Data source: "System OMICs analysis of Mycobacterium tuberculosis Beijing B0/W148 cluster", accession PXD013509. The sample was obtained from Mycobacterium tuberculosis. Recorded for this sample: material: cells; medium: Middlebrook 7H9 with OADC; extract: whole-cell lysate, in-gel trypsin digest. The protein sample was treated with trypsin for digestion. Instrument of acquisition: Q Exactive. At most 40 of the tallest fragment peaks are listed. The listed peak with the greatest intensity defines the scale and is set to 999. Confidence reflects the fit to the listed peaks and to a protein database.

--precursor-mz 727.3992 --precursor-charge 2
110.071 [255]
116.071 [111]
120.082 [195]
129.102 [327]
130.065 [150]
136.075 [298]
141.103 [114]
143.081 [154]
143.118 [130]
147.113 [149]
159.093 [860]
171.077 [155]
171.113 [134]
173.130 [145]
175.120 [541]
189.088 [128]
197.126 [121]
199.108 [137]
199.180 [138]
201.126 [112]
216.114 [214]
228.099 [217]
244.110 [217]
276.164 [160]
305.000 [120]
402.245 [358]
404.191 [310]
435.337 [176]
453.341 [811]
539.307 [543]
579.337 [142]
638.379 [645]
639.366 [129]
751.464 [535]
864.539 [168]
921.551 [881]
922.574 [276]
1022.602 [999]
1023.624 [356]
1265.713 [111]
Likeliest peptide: STGWTGLIVHGAVR
Conf.: confident, 99%
Next best: none
PTMs: none
Elemental formula: C65H104N20O18
Calculated mass: 1452.7837 Da
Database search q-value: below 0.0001
Organism: Mycobacterium tuberculosis
Order not fixed by the main ion series: S1-T2, G3-W4, G11-V13
What each peak is: y(1) = 175.12; y(4) = 402.25; y(5) = 539.31; y(6) = 638.38; y(7) = 751.46; y(8) = 864.54; y(9) = 921.55; y(10) = 1022.60; y(12) = 1265.71; b(2) = 189.09; b(2)-H2O = 171.08; b(3)-H2O = 228.10; internal GL-CO = 143.12; internal GL = 171.11; internal GW-CO = 216.11; internal GW = 244.11; imm. H = 110.07; imm. W = 159.09